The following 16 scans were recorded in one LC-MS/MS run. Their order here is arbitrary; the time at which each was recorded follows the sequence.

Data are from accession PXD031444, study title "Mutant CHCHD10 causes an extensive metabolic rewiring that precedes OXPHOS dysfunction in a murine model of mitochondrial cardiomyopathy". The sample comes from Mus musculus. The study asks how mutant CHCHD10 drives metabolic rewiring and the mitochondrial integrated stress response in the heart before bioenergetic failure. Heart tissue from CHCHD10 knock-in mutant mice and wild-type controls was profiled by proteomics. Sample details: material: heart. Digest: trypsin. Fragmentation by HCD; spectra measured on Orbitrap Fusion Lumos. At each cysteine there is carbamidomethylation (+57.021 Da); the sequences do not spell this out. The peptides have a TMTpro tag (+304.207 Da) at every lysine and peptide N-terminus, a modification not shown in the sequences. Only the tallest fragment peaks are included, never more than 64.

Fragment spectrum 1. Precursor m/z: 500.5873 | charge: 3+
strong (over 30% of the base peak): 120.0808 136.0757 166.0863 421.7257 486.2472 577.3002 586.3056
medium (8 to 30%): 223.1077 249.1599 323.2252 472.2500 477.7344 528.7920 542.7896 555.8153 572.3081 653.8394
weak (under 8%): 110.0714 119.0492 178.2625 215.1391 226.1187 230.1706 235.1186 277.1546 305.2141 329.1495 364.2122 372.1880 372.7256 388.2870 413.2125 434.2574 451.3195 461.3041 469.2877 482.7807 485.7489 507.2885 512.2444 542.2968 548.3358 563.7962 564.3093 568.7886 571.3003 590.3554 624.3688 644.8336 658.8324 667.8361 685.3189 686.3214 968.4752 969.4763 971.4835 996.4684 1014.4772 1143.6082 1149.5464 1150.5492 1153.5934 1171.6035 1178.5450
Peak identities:
166.0863 → y1 +F
329.1495 → y2 +Y
434.2574 → b1 +E
590.3554 → b2 +R
364.2122 → b3(2+) +H
421.7257 → b4(2+) +D
971.4835 → b5 +E
486.2472 → b5(2+)
542.7896 → b6(2+) +L
1171.6035 → b7 +S
586.3056 → b7(2+)
667.8361 → b8(2+) +Y
413.2125 → b4-17(2+)
477.7344 → b5-17(2+)
1153.5934 → b7-18
577.3002 → b7-18(2+)
658.8324 → b8-18(2+)
1143.6082 → a7
110.0714 → H immonium
120.0808 → F immonium
136.0757 → Y immonium
305.2141 → cleaved tag
Proposed peptides:
* ERHDELSYF (0.99)
Recorded at 42.2 min

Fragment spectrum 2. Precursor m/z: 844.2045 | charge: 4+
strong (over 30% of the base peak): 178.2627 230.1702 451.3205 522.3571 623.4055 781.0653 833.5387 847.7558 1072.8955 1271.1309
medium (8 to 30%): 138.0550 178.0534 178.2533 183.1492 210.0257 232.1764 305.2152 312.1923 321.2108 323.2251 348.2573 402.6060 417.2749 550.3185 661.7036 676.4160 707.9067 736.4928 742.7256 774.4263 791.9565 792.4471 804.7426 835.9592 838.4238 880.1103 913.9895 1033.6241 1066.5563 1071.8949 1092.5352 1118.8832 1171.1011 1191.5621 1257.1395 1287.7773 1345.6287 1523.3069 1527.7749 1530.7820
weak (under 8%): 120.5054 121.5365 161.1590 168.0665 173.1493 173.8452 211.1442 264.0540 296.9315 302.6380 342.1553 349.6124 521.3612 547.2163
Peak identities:
451.3205 → y1 +K
522.3571 → y2 +A
623.4055 → y3 +T
736.4928 → y4 +I
833.5387 → y5 +P
417.2749 → y5(2+)
1033.6241 → y7 +AE
774.4263 → y11(2+)
550.3185 → b3 +GST
792.4471 → b5 +IE
791.9565 → b9(2+)
913.9895 → b11(2+) +ED
661.7036 → b12(3+) +R
742.7256 → b14(3+) +NE
1171.1011 → b15(2+) +D
781.0653 → b15(3+)
804.7426 → b16(3+) +A
1271.1309 → b17(2+) +E
847.7558 → b17(3+)
880.1103 → b18(3+) +P
183.1492 → internal PI-28
211.1442 → internal PI
312.1923 → internal PIT
305.2152 → cleaved tag
Proposed peptides:
* GSTIETEQKEDRNEDAEPITAK (0.99)
Recorded at 35.7 min

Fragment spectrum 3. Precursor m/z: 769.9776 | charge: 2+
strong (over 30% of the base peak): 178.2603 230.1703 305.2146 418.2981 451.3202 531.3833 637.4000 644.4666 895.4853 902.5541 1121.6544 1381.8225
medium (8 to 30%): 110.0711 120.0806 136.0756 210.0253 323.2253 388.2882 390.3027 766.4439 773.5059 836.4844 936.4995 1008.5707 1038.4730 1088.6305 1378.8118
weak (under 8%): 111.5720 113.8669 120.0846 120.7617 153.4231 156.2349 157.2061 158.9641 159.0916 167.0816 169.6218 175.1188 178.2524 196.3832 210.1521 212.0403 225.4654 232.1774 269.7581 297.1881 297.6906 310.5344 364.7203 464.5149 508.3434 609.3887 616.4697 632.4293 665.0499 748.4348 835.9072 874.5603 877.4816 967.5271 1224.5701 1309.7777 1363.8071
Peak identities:
451.3202 → y1 +K
637.4000 → y2 +W
766.4439 → y3 +E
895.4853 → y4 +E
1008.5707 → y5 +I
1121.6544 → y6 +L
418.2981 → b1 +I
531.3833 → b2 +L
644.4666 → b3 +I
773.5059 → b4 +E
902.5541 → b5 +E
1088.6305 → b6 +W
748.4348 → y3-18
877.4816 → y4-18
390.3027 → a1
616.4697 → a3
874.5603 → a5
159.0916 → W immonium
305.2146 → cleaved tag
Proposed peptides:
* ILIEEWK (0.99)
Recorded at 83.0 min

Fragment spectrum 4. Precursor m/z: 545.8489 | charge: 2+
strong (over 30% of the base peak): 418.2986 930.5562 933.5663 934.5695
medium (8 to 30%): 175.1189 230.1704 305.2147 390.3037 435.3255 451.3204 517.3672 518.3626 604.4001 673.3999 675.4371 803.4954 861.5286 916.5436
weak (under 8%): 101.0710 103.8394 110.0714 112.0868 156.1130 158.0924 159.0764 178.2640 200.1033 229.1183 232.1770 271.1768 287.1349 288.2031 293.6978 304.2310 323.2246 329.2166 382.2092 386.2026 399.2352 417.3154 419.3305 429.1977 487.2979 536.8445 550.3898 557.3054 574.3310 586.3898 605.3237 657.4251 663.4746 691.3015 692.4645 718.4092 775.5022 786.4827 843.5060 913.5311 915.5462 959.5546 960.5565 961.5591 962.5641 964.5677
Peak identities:
175.1189 → y1 +R
288.2031 → y2 +I
487.2979 → y4 +AQ
574.3310 → y5 +S
673.3999 → y6 +V
418.2986 → b1 +L
517.3672 → b2 +V
604.4001 → b3 +S
675.4371 → b4 +A
803.4954 → b5 +Q
158.0924 → y1-17
271.1768 → y2-17
399.2352 → y3-17
557.3054 → y5-17
586.3898 → b3-18
657.4251 → b4-18
390.3037 → a1
775.5022 → a5
536.8445 → parent-18(2+)
159.0764 → internal SA
200.1033 → internal AQ
287.1349 → internal SAQ
386.2026 → internal VSAQ
101.0710 → Q immonium
112.0868 → R-17 immonium
305.2147 → cleaved tag
Proposed peptides:
* LVSAQIR (0.99)
Recorded at 39.0 min

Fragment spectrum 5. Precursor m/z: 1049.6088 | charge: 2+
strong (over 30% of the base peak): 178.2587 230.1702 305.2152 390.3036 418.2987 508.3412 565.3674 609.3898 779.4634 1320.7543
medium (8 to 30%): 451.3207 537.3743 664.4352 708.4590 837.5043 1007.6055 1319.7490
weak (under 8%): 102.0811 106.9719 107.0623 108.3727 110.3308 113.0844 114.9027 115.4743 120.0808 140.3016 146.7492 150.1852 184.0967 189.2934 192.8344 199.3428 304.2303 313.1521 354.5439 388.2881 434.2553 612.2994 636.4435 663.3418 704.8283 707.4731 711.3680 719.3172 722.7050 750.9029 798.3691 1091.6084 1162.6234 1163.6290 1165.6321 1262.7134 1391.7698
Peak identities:
451.3207 → y1 +K
508.3412 → y2 +G
609.3898 → y3 +T
708.4590 → y4 +V
837.5043 → y5 +E
1007.6055 → y7 +GL
1319.7490 → y10 +PSQ
418.2987 → b1 +L
565.3674 → b2 +F
664.4352 → b3 +V
779.4634 → b4 +D
1091.6084 → b7 +PSQ
390.3036 → a1
537.3743 → a2
636.4435 → a3
313.1521 → internal PSQ
612.2994 → internal PSQGLE
120.0808 → F immonium
305.2152 → cleaved tag
1320.7543 → y10 13C
Proposed peptides:
* LFVDPSQGLEVTGK (0.99)
Recorded at 81.1 min

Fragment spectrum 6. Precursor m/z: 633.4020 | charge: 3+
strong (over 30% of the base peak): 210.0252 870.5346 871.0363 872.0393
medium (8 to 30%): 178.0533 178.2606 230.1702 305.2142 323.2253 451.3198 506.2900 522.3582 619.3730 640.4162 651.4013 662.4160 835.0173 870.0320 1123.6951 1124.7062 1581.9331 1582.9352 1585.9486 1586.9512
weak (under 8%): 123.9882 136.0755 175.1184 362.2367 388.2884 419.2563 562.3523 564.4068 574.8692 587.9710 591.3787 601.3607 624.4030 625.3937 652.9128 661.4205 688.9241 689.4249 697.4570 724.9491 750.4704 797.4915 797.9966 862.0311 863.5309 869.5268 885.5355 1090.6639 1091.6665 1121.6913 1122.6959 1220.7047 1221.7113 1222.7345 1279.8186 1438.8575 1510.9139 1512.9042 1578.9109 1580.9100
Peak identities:
451.3198 → y1 +K
522.3582 → y2 +A
651.4013 → y3 +E
750.4704 → y4 +V
1279.8186 → y6 +PK
640.4162 → y6(2+)
362.2367 → b1 +G
419.2563 → b2 +G
506.2900 → b3 +S
619.3730 → b4 +L
574.8692 → b6(2+) +PK
624.4030 → b7(2+) +V
688.9241 → b8(2+) +E
601.3607 → b4-18
591.3787 → a4
305.2142 → cleaved tag
Proposed peptides:
* GGSLPKVEAK (0.99)
Recorded at 40.9 min

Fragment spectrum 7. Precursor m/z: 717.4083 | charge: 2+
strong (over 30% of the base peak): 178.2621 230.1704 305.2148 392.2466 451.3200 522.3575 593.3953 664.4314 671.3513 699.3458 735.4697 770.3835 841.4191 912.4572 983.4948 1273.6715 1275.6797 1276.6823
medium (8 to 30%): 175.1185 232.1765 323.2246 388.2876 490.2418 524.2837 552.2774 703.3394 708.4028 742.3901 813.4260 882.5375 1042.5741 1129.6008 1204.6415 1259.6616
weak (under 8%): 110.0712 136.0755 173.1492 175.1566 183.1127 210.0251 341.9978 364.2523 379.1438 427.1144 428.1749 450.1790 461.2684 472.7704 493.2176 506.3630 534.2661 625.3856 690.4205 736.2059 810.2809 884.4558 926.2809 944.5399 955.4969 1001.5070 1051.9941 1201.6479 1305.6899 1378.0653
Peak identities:
451.3200 → y1 +K
522.3575 → y2 +A
593.3953 → y3 +A
664.4314 → y4 +A
735.4697 → y5 +A
882.5375 → y6 +F
1042.5741 → y7 +C
392.2466 → b1 +S
552.2774 → b2 +C
699.3458 → b3 +F
770.3835 → b4 +A
841.4191 → b5 +A
912.4572 → b6 +A
983.4948 → b7 +A
534.2661 → b2-18
364.2523 → a1
524.2837 → a2
671.3513 → a3
742.3901 → a4
813.4260 → a5
955.4969 → a7
708.4028 → parent-18(2+)
379.1438 → internal CFA
450.1790 → internal CFAA
305.2148 → cleaved tag
Proposed peptides:
* SCFAAAAK (0.99)
Recorded at 37.2 min

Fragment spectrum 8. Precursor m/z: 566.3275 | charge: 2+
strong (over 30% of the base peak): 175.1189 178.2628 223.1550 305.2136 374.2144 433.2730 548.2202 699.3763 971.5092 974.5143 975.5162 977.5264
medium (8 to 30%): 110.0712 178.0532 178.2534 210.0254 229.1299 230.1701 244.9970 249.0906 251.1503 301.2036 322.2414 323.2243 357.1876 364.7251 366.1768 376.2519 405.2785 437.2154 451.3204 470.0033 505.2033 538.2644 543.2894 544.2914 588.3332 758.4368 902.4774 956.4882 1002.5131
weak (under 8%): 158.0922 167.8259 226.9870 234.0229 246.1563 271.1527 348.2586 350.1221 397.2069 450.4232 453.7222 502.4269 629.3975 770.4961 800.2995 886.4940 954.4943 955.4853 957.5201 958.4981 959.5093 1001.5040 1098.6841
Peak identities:
175.1189 → y1 +R
246.1563 → y2 +A
374.2144 → y4 +AG
699.3763 → y7 +PVE
433.2730 → b1 +Q
629.3975 → b3 +PV
758.4368 → b4 +E
886.4940 → b6 +AG
158.0922 → y1-17
229.1299 → y2-17
357.1876 → y4-17
405.2785 → a1
305.2136 → cleaved tag
Proposed peptides:
* QPVEAGAR (0.98)
Recorded at 13.1 min

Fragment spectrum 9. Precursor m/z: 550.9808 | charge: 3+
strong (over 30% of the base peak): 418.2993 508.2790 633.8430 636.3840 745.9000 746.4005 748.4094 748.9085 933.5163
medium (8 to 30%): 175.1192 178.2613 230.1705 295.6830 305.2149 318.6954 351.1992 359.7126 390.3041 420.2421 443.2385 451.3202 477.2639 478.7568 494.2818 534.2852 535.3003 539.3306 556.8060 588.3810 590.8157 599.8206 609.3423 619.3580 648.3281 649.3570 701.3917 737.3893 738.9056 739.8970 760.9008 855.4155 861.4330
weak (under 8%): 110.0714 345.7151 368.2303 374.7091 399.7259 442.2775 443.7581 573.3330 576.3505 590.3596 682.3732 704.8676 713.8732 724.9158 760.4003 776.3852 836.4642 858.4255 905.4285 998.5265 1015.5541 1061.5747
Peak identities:
175.1192 → y1 +R
442.2775 → y4 +GPL
539.3306 → y5 +P
636.3840 → y6 +P
318.6954 → y6(2+)
836.4642 → y8 +AE
933.5163 → y9 +P
1061.5747 → y10 +Q
609.3423 → y11(2+) +R
590.3596 → b2 +ER
295.6830 → b2(2+)
359.7126 → b3(2+) +Q
443.7581 → b5(2+) +PA
1015.5541 → b6 +E
508.2790 → b6(2+)
556.8060 → b7(2+) +P
633.8430 → b9(2+) +PG
682.3732 → b10(2+) +P
738.9056 → b11(2+) +L
368.2303 → y3-17
619.3580 → y6-17
573.3330 → b2-17
701.3917 → b3-17
351.1992 → b3-17(2+)
399.7259 → b4-17(2+)
998.5265 → b6-17
305.2149 → cleaved tag
Proposed peptides:
* ERQPAEPPGPLR (0.99)
Recorded at 21.1 min

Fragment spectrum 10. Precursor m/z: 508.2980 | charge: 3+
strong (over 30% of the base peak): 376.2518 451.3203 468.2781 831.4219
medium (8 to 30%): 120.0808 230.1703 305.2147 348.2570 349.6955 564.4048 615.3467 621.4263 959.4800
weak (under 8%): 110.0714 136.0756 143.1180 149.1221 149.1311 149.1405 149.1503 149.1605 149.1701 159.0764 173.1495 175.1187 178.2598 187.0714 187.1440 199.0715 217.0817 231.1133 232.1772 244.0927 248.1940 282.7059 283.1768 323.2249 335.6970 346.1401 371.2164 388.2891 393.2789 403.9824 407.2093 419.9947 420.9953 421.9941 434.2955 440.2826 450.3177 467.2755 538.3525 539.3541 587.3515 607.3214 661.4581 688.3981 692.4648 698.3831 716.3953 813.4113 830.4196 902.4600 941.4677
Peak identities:
451.3203 → y1 +K
564.4048 → y2 +L
282.7059 → y2(2+)
621.4263 → y3 +G
692.4648 → y4 +A
468.2781 → b1 +Y
615.3467 → b2 +F
716.3953 → b3 +T
831.4219 → b4 +D
902.4600 → b5 +A
959.4800 → b6 +G
434.2955 → y1-17
698.3831 → b3-18
813.4113 → b4-18
941.4677 → b6-18
440.2826 → a1
587.3515 → a2
688.3981 → a3
159.0764 → internal DA-28
187.0714 → internal DA
199.0715 → internal TD-18
217.0817 → internal TD
244.0927 → internal DAG
120.0808 → F immonium
136.0756 → Y immonium
305.2147 → cleaved tag
Proposed peptides:
* YFTDAGLK (0.99)
Recorded at 60.0 min

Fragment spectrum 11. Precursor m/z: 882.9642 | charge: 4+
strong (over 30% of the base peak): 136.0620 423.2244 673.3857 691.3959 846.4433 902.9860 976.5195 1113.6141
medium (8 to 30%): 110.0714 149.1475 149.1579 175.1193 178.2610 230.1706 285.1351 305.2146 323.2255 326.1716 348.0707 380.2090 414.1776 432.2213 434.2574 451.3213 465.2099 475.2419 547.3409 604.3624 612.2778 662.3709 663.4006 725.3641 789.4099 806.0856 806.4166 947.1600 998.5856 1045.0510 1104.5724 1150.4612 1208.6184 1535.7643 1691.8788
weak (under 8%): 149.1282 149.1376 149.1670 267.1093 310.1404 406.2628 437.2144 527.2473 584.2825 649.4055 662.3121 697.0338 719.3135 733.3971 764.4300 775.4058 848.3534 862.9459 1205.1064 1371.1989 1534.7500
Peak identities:
175.1193 → y1 +R
432.2213 → y3 +QE
662.3121 → y5 +TE
733.3971 → y9(2+)
1691.8788 → y11 +PE
846.4433 → y11(2+)
902.9860 → y12(2+) +L
976.5195 → y13(2+) +F
1045.0510 → y14(2+) +H
697.0338 → y14(3+)
1208.6184 → y17(2+) +PTE
806.0856 → y17(3+)
1371.1989 → y20(2+) +PLD
434.2574 → b1 +E
547.3409 → b2 +I
604.3624 → b3 +G
691.3959 → b4 +S
998.5856 → b7 +PPL
1113.6141 → b8 +D
789.4099 → b12(2+)
862.9459 → b13(2+) +F
673.3857 → b4-18
406.2628 → a1
663.4006 → a4
267.1093 → internal EH
285.1351 → internal HF
326.1716 → internal PLD
414.1776 → internal EHF
423.2244 → internal PPLD
465.2099 → internal PTEH
612.2778 → internal PTEHF
725.3641 → internal PTEHFL
110.0714 → H immonium
305.2146 → cleaved tag
806.4166 → y17(3+) 13C
Proposed peptides:
* EIGSPPLDPTEHFLPEEEKLTEQER (0.99)
Recorded at 71.7 min

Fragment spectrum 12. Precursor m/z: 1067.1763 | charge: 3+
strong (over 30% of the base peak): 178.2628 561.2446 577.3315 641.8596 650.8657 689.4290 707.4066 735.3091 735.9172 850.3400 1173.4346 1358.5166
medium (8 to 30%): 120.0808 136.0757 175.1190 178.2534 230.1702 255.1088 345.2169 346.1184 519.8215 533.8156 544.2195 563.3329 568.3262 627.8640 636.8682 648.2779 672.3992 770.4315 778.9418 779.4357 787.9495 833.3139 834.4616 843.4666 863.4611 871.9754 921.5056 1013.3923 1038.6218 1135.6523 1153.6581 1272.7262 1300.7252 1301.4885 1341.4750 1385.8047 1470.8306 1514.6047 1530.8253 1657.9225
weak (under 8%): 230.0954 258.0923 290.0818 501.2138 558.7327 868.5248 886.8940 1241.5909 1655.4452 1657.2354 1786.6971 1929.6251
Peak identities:
175.1190 → y1 +R
561.2446 → y4 +PCE
648.2779 → y5 +S
735.3091 → y6 +S
850.3400 → y7 +D
1013.3923 → y8 +Y
1173.4346 → y9 +C
1301.4885 → y10 +Q
1358.5166 → y11 +G
1514.6047 → y13 +GV
1786.6971 → y16 +GSQ
689.4290 → b3 +RLD
345.2169 → b3(2+)
533.8156 → b6(2+) +LTY
1153.6581 → b7 +S
577.3315 → b7(2+)
1300.7252 → b8 +F
650.8657 → b8(2+)
707.4066 → b9(2+) +L
1470.8306 → b10 +G
735.9172 → b10(2+)
779.4357 → b11(2+) +S
843.4666 → b12(2+) +Q
871.9754 → b13(2+) +G
921.5056 → b14(2+) +V
544.2195 → y4-17
833.3139 → y7-17
1341.4750 → y11-17
672.3992 → b3-17
1135.6523 → b7-18
568.3262 → b7-18(2+)
641.8596 → b8-18(2+)
770.4315 → b11-18(2+)
834.4616 → b12-18(2+)
863.4611 → b13-17(2+)
1272.7262 → a8
230.0954 → internal PC-28
258.0923 → internal PC
290.0818 → internal CE
346.1184 → internal GQC
120.0808 → F immonium
136.0757 → Y immonium
Proposed peptides:
* RLDLTYSFLGSQGVGQCYDSSPCER (0.99)
Recorded at 73.1 min

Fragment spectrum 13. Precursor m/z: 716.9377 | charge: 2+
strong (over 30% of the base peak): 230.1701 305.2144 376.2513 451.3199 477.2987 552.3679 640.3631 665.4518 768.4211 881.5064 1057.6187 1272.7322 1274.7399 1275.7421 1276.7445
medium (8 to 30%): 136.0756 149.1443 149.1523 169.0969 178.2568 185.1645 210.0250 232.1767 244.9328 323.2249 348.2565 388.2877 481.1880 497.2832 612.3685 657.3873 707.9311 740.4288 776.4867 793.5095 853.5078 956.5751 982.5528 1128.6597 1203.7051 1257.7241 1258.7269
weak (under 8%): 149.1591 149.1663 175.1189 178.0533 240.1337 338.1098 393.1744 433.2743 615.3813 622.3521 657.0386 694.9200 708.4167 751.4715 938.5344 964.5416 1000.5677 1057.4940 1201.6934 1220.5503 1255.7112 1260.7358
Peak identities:
451.3199 → y1 +K
552.3679 → y2 +T
665.4518 → y3 +L
793.5095 → y4 +Q
956.5751 → y5 +Y
1057.6187 → y6 +T
376.2513 → b1 +A
477.2987 → b2 +T
640.3631 → b3 +Y
768.4211 → b4 +Q
881.5064 → b5 +L
982.5528 → b6 +T
776.4867 → y4-17
622.3521 → b3-18
964.5416 → b6-18
348.2565 → a1
612.3685 → a3
740.4288 → a4
853.5078 → a5
707.9311 → parent-18(2+)
708.4167 → parent-17(2+)
393.1744 → internal TYQ
136.0756 → Y immonium
305.2144 → cleaved tag
Proposed peptides:
* ATYQLTK (0.99)
Recorded at 41.4 min

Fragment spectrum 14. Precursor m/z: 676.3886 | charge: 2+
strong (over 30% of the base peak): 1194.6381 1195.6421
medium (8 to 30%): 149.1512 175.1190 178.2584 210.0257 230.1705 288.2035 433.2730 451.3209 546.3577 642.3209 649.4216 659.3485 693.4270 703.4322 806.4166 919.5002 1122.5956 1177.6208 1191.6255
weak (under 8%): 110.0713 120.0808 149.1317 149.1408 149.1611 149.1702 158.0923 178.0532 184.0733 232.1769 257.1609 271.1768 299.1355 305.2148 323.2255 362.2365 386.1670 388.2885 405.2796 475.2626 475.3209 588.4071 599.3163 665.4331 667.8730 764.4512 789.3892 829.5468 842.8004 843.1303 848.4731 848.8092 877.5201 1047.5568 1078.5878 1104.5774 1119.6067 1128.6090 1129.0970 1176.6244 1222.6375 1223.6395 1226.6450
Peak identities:
175.1190 → y1 +R
475.2626 → y5
659.3485 → y7 +PS
806.4166 → y8 +F
919.5002 → y9 +L
433.2730 → b1 +Q
546.3577 → b2 +L
693.4270 → b3 +F
1078.5878 → b8
158.0923 → y1-17
257.1609 → y2-17
642.3209 → y7-17
789.3892 → y8-17
405.2796 → a1
665.4331 → a3
667.8730 → parent-17(2+)
299.1355 → internal PSGG
386.1670 → internal PSGGS
120.0808 → F immonium
305.2148 → cleaved tag
Proposed peptides:
* QLFPSGGSVR (0.99)
Recorded at 46.1 min

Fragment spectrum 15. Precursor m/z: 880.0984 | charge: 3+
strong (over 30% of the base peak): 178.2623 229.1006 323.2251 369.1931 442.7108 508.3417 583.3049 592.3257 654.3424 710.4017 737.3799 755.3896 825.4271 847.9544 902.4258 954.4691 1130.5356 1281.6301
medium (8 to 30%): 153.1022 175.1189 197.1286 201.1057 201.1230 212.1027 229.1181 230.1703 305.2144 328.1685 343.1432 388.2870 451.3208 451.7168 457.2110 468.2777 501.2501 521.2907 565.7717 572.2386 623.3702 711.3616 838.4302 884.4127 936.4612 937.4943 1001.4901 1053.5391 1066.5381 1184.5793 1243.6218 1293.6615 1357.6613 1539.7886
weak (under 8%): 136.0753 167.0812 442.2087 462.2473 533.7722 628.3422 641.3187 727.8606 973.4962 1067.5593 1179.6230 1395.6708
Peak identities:
451.3208 → y1 +K
508.3417 → y2 +G
623.3702 → y3 +D
710.4017 → y4 +S
825.4271 → y5 +D
954.4691 → y6 +E
1053.5391 → y7 +V
1184.5793 → y8 +M
1281.6301 → y9 +P
641.3187 → y9(2+)
1395.6708 → y10 +N
468.2777 → b1 +Y
583.3049 → b2 +D
654.3424 → b3 +A
755.3896 → b4 +T
902.4258 → b5 +M[+15.9949]
1001.4901 → b6 +V
1130.5356 → b7 +E
1243.6218 → b8 +I
1357.6613 → b9 +N
936.4612 → y6-18
737.3799 → b4-18
838.4302 → b5-64
884.4127 → b5-18
937.4943 → b6-64
1066.5381 → b7-64
1179.6230 → b8-64
1293.6615 → b9-64
973.4962 → a6
201.1057 → internal PM-28
201.1230 → internal VE-28
212.1027 → internal NP
229.1006 → internal PM
229.1181 → internal VE
328.1685 → internal PMV
343.1432 → internal NPM
442.2087 → internal NPMV
457.2110 → internal PMVE
572.2386 → internal PMVED
136.0753 → Y immonium
305.2144 → cleaved tag
Proposed peptides:
* YDATM[+15.9949]VEINPMVEDSDGK (0.99)
Recorded at 64.7 min

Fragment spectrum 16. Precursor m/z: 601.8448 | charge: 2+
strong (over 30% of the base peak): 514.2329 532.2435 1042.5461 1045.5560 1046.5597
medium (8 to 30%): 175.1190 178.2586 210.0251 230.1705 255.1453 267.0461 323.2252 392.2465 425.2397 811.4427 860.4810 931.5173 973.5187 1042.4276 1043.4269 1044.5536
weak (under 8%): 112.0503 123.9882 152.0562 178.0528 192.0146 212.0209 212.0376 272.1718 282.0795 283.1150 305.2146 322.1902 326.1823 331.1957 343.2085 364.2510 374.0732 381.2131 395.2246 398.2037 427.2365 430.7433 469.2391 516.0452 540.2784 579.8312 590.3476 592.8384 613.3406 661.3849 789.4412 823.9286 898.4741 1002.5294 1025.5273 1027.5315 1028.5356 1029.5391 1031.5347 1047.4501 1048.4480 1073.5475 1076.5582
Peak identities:
175.1190 → y1 +R
272.1718 → y2 +P
343.2085 → y3 +A
613.3406 → y6 +AQA
811.4427 → y8 +PT
392.2465 → b1 +S
590.3476 → b3 +PT
661.3849 → b4 +A
789.4412 → b5 +Q
860.4810 → b6 +A
931.5173 → b7 +A
255.1453 → y2-17
326.1823 → y3-17
364.2510 → a1
592.8384 → parent-18(2+)
305.2146 → cleaved tag
Proposed peptides:
* SPTAQAAPR (0.99)
Recorded at 12.7 min